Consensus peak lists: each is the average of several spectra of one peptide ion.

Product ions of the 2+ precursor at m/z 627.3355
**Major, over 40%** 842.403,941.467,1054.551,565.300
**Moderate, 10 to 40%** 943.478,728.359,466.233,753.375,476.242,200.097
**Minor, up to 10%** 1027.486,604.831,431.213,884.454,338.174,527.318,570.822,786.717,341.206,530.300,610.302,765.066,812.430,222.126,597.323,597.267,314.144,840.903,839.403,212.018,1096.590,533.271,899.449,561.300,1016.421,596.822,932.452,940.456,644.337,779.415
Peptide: AQLVNYVQYR 99%
Modified residues: none; Molecular formula: C57H88N16O16; Cleavages seen: 7 of 9
Peak identities:
338.17: y2+
466.23: y3+
565.30: y4+
728.36: y5+
842.40: y6+
941.47: y7+
1054.55: y8+
200.10: b2+
899.45: b8-NH3+
476.24: internal-VNYV

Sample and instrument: Source species: Zea mays. Fragmentation type: CID.